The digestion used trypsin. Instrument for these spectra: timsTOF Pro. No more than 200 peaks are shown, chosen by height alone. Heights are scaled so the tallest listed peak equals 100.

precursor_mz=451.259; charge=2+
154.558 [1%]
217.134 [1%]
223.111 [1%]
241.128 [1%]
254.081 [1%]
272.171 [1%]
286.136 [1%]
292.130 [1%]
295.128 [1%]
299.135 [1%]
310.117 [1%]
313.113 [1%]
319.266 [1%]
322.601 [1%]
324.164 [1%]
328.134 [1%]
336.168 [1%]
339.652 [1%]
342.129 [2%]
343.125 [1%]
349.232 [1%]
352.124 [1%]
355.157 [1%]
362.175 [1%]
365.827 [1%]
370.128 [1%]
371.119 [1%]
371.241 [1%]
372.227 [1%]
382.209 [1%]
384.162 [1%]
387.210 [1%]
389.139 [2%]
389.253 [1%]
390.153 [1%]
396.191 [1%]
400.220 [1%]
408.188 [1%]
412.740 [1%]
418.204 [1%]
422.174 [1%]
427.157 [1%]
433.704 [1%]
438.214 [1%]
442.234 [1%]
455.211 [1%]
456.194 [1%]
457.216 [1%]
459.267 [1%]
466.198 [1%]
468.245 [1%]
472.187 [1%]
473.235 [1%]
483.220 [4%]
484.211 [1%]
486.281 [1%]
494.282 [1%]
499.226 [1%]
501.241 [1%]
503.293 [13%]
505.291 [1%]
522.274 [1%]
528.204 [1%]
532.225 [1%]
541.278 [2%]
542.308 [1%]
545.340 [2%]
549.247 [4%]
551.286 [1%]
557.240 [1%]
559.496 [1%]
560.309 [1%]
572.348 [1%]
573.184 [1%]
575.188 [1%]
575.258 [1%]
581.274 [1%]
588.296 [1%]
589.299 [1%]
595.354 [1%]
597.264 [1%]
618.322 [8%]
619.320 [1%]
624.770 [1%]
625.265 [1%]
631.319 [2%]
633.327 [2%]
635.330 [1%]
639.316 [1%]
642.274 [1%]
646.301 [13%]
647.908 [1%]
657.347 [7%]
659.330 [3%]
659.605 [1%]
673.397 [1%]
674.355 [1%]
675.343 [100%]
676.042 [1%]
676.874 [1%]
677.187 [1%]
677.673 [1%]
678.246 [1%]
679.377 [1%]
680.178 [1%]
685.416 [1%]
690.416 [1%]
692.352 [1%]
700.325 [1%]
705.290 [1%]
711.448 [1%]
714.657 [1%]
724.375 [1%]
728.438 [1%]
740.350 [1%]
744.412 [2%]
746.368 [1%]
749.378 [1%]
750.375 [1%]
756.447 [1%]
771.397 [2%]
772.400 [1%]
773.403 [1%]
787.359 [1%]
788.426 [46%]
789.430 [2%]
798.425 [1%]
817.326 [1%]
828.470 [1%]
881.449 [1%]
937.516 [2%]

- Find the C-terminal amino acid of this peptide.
  Arginine (R).

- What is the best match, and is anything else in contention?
  ILGDNTIR 0.99

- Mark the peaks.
  389.253 (y3) | 503.293 (y4) | 618.322 (y5) | 675.343 (y6) | 788.426 (y7) | 371.241 (y3-H2O) | 372.227 (y3-NH3) | 771.397 (y7-NH3) | 619.320 (y5 isotope) | 772.400 (y7-NH3 isotope) | 773.403 (y7-NH3 2nd isotope) | 789.430 (y7 isotope)

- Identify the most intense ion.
  The peak at m/z 675.343 comes from y6, that is, the last 6 residues (GDNTIR), charge 1+.

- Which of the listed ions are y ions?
  y3, y4, y5, y6 and y7.